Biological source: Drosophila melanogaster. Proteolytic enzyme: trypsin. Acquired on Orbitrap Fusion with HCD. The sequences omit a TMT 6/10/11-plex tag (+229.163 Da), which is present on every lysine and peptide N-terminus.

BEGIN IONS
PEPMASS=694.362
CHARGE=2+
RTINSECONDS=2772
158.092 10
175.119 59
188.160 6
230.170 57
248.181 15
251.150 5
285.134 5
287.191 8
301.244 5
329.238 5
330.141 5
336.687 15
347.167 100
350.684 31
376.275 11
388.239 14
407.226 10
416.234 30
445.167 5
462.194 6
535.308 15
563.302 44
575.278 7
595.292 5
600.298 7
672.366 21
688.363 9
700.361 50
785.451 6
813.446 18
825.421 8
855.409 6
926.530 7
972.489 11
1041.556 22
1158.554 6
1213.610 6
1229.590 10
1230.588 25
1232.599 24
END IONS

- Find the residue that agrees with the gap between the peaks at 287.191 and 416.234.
  The two peaks differ by 129.043; this matches glutamate (E), residue mass 129.043.

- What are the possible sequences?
  GEFHLLDGDR (99%)

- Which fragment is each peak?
  y1-NH3 158.092, y1 175.119, whole tag 230.170, int(HL) 251.150, int(FH) 285.134, b1 287.191, y3-NH3 330.141, y3 347.167, a2 388.239, b5^2 407.226, b2 416.234, y4-NH3 445.167, y4 462.194, a3 535.308, b3 563.302, y5 575.278, a4 672.366, y6 688.363, b4 700.361, a5 785.451, b5 813.446, y7 825.421, b6 926.530, y8 972.489, b7 1041.556, b9 1213.610

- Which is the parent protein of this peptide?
  Phosphoacetylglucosamine mutase (nst, Q9VTZ4), residues 298 to 307.

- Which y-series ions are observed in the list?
  y1, y3, y4, y5, y6, y7 and y8.

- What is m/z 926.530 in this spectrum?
  m/z 926.530 is identified as b6, representing the first 6 residues (GEFHLL), charge 1+.

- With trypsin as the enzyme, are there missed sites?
  No.